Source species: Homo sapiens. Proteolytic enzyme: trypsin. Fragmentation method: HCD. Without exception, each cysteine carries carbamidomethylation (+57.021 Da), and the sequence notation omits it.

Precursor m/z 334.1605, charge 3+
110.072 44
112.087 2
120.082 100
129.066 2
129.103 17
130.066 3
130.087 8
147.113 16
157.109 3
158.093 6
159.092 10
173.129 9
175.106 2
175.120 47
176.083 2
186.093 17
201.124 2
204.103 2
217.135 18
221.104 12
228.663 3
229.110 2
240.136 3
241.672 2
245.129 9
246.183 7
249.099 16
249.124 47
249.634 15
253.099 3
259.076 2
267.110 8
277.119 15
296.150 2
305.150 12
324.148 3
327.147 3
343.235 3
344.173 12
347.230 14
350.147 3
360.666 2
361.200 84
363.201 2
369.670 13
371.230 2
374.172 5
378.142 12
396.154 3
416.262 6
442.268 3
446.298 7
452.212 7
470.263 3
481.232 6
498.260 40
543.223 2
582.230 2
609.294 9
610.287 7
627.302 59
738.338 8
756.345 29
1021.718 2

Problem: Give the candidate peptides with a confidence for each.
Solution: PFEEHWR
Reliability: very strong, 99%
Close rivals: none in contention

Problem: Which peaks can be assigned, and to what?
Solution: H immonium at 110.072 | R-NH3 immonium at 112.087 | F immonium at 120.082 | y1-H2O at 157.109 | y1-NH3 at 158.093 | W immonium at 159.092 | y1 at 175.120 | a2 at 217.135 | b2 at 245.129 | EH-H2O internal at 249.099 | FE-CO internal at 249.124 | y3^2 at 249.634 | EH internal at 267.110 | FE internal at 277.119 | HW-CO internal at 296.150 | y4-H2O^2 at 305.150 | HW internal at 324.148 | y2-NH3 at 344.173 | y2 at 361.200 | y5-H2O^2 at 369.670 | b3 at 374.172 | EEH-H2O internal at 378.142 | EEH internal at 396.154 | y6^2 at 452.212 | y3-NH3 at 481.232 | y3 at 498.260 | FEEH internal at 543.223 | EEHW internal at 582.230 | y4-H2O at 609.294 | y4 at 627.302 | y5-H2O at 738.338 | y5 at 756.345

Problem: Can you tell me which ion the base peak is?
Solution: The peak at m/z 120.082 comes from F immonium, that is, the immonium ion of phenylalanine.